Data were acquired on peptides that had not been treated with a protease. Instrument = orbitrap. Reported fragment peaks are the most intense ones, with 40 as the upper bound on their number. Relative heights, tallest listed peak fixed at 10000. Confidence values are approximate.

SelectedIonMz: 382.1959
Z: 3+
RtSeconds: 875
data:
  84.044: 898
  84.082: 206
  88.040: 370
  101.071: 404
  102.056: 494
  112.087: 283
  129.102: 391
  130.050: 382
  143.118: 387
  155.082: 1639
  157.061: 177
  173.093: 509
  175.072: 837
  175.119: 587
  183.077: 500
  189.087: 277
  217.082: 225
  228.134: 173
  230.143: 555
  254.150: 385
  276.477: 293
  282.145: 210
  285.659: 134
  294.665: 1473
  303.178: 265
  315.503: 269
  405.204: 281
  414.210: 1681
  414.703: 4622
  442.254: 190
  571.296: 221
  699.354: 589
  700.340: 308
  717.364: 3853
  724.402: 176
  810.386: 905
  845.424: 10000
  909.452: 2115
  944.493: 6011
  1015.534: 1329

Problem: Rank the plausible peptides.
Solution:
- EAVQEERQR | 99%

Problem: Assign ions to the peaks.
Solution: 84.044 is imm(E-H2O); 101.071 is imm(Q); 102.056 is a1; 112.087 is imm(R-NH3); 173.093 is a2; 175.119 is y1; 183.077 is b2-H2O; 228.134 is VQ internal; 230.143 is y3^2; 282.145 is b3-H2O; 285.659 is y4-H2O^2; 294.665 is y4^2; 303.178 is y2; 315.503 is y7^3; 414.210 is y6-H2O^2; 414.703 is y6-NH3^2; 442.254 is y3-NH3; 571.296 is y4-NH3; 699.354 is y5-H2O; 700.340 is y5-NH3; 717.364 is y5; 845.424 is y6; 944.493 is y7; 1015.534 is y8